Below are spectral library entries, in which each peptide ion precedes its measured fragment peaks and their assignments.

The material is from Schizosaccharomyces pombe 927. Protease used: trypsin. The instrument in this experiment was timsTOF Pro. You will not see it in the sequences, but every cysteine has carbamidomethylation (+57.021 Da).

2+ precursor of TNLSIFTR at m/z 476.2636
173.092, int 44
186.099, int 36
211.106, int 38
228.136, int 37 int NL
231.145, int 34
266.150, int 37
276.167, int 91 y2
283.174, int 61
284.159, int 55
285.159, int 58
296.195, int 27
297.153, int 31
317.982, int 33
325.604, int 29
326.166, int 49
326.185, int 32
354.161, int 41
364.169, int 27
372.195, int 30
374.216, int 27
379.232, int 33
388.198, int 36
398.202, int 104 b4-H2O
399.197, int 74
406.209, int 115 y3-NH3
423.235, int 346 y3
430.198, int 30
436.220, int 33
437.211, int 28
437.231, int 34
443.967, int 56
449.235, int 33 int SIFT
456.167, int 37
461.703, int 33
468.692, int 44
485.282, int 33
492.290, int 26
493.228, int 36
493.246, int 26
536.317, int 584 y4
542.237, int 30
554.298, int 31
573.316, int 30
585.315, int 29
590.282, int 33
593.345, int 42
597.306, int 26
605.339, int 37 y5-H2O
606.346, int 45
623.350, int 999 y5
623.576, int 31
637.364, int 27
656.763, int 34
658.302, int 43
719.429, int 41
736.437, int 636 y6
738.455, int 54
741.383, int 84
746.422, int 49
747.439, int 44
795.324, int 34
833.457, int 125 y7-NH3
850.476, int 113 y7
979.621, int 35
Estimated probability: 99%

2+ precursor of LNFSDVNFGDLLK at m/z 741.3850
212.111, int 118
215.098, int 122
228.130, int 166 b2
235.104, int 104
249.163, int 130
262.118, int 195
296.198, int 123
353.215, int 103
358.178, int 207 b3-NH3
373.275, int 215 y3
375.197, int 258 b3
386.127, int 133
410.225, int 157
427.043, int 161
427.196, int 112
428.225, int 113
449.135, int 99
464.180, int 99 int NFSD
465.179, int 114
471.362, int 109
513.210, int 115
520.288, int 108
524.783, int 101
533.235, int 147
534.268, int 171
542.227, int 108
545.328, int 620 y5
546.219, int 388
591.290, int 104
601.294, int 134
610.283, int 110
619.307, int 142 y11-NH3 2+
619.339, int 109
627.823, int 108 y11 2+
629.308, int 118
665.828, int 137
675.394, int 149
692.352, int 115
693.279, int 175
693.315, int 118
693.395, int 101
706.334, int 118
710.311, int 104
715.271, int 103
730.369, int 137
732.374, int 106 precursor-H2O 2+
784.508, int 108
800.400, int 129
802.962, int 172
806.445, int 999 y7
819.412, int 106
820.400, int 153
882.356, int 146
883.348, int 118
905.508, int 430 y8
908.506, int 152
979.445, int 153
1020.552, int 194 y9
1021.550, int 384
1022.525, int 113
1089.561, int 108 y10-H2O
1107.566, int 358 y10
1108.569, int 511
1254.633, int 285 y11
Estimated probability: 99%

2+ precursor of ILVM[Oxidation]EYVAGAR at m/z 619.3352
227.175, int 32 b2
247.109, int 24 int VM[Oxidation]
256.131, int 29
286.149, int 36 y3-NH3
303.175, int 55 y3
311.131, int 25
326.244, int 53 b3
372.195, int 30
374.215, int 115 y4
376.154, int 42 int VM[Oxidation]E
378.156, int 28
405.245, int 26
412.161, int 31
420.189, int 25
425.716, int 35
440.148, int 33 int M[Oxidation]EY
442.241, int 41
456.728, int 59
468.265, int 41
469.720, int 24
473.279, int 199 b4
475.207, int 42
475.268, int 28
489.244, int 31
491.235, int 24
498.256, int 53
501.232, int 23
502.231, int 40
511.227, int 23
512.222, int 24
513.302, int 46
530.788, int 49
539.216, int 44 int VM[Oxidation]EY
559.276, int 28
562.313, int 39
562.793, int 99 y10 2+
567.224, int 26
569.824, int 25
576.284, int 34
588.307, int 24
628.796, int 28
636.348, int 649 y6
637.330, int 30
639.281, int 24
656.385, int 24
658.348, int 31
700.261, int 24
747.377, int 37 b6-H2O
748.381, int 67
765.388, int 999 b6
765.416, int 72
775.370, int 41
821.407, int 95
825.462, int 72
848.425, int 660 y8-CH4SO
848.520, int 31
905.453, int 52
912.424, int 641 y8
937.431, int 31
947.493, int 762 y9-CH4SO
1011.492, int 486 y9
1060.580, int 79 y10-CH4SO
1173.667, int 196
1182.691, int 23
Estimated probability: 99%

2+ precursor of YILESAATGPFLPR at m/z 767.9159
231.950, int 86
244.136, int 140
249.157, int 279 a2
269.114, int 105
277.154, int 418 b2
319.106, int 114
324.958, int 85
327.202, int 85
370.624, int 112
373.208, int 85
386.698, int 87
389.127, int 87
424.641, int 87
428.964, int 97
430.217, int 83
440.654, int 123
442.188, int 83
453.142, int 95
476.118, int 106
476.183, int 102
503.234, int 96
506.260, int 126
515.177, int 111
518.237, int 116
519.283, int 110 b4
545.308, int 96
546.468, int 94
549.306, int 88
573.670, int 84
576.307, int 86
629.375, int 102 y5
630.342, int 92
630.384, int 142
632.334, int 102
635.302, int 107
638.241, int 83
646.806, int 99
651.268, int 82
659.338, int 133 b6-H2O
661.373, int 117
670.778, int 110
673.042, int 97
673.316, int 94
674.240, int 107
677.353, int 130 b6
686.399, int 643 y6
688.200, int 87
733.012, int 85
745.787, int 95
787.447, int 842 y7
849.433, int 106 b8
856.395, int 106
858.486, int 402 y8
900.471, int 88
916.479, int 178
929.508, int 120 y9
929.538, int 152
930.522, int 122
1003.502, int 87 b10
1016.554, int 999 y10
1145.561, int 84
1145.602, int 416 y11
1258.689, int 128 y12
1259.660, int 95
Estimated probability: 99%

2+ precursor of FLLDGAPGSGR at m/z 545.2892
201.121, int 28
211.106, int 19
233.164, int 210 a2
233.909, int 24
244.132, int 19
259.136, int 18
261.158, int 58 b2
262.119, int 17
263.099, int 19
275.169, int 57
285.117, int 22
298.148, int 21
311.175, int 47
315.109, int 27
324.299, int 23
357.175, int 76 int LDGA
363.165, int 24
365.150, int 19
376.182, int 27
389.223, int 30
392.182, int 21
413.218, int 77
437.234, int 22
438.208, int 36
439.197, int 65
455.241, int 42 y5-H2O
456.218, int 208 y5-NH3
457.157, int 26
466.722, int 31
473.227, int 37
473.247, int 774 y5
474.193, int 26
489.270, int 21 b4
500.293, int 22
507.179, int 20
508.247, int 25
559.291, int 24
572.320, int 22
582.325, int 81
584.294, int 28
599.351, int 204
601.305, int 999 y7
658.395, int 20
665.309, int 19
683.297, int 19
699.297, int 19
699.323, int 50
699.424, int 32
716.333, int 955 y8
717.316, int 64
726.318, int 42
750.359, int 19
751.400, int 28
787.389, int 18
800.395, int 20
811.414, int 18 y9-H2O
812.405, int 64
829.417, int 928 y9
829.451, int 26
861.487, int 27
891.551, int 19
908.484, int 39
942.503, int 100 y10
952.491, int 44
Estimated probability: 99%